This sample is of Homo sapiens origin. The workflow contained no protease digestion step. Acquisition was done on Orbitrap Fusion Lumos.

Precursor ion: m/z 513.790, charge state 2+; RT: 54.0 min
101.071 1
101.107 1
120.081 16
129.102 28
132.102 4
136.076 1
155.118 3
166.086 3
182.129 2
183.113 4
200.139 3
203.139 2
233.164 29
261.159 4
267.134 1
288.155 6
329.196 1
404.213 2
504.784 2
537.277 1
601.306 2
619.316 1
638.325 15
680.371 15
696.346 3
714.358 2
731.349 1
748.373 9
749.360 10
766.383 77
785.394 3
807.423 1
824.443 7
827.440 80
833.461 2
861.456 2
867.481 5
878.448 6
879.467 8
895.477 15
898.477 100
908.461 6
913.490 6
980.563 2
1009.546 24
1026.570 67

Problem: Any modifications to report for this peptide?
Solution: No reportable modification.

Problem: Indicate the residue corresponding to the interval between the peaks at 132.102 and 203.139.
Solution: The gap equals 71.037 and corresponds to alanine (A), which has a residue mass of 71.037.

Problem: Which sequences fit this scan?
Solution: KAFGRYTAL (confident)

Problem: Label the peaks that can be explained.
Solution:
y8: 898.477
y7: 827.440
p: 1026.570
imm(F): 120.081
y6: 680.371
b8: 895.477
b7: 824.443
b8-NH3: 878.448
a8: 867.481
b2-NH3: 183.113
y1: 132.102
b2: 200.139
y2: 203.139
b2-H2O: 182.129
p-H2O(2+): 504.784
b7-NH3(2+): 404.213
imm(Y): 136.076
b3-H2O: 329.196
a1: 101.107

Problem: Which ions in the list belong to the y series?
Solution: y1, y2, y6, y7 and y8.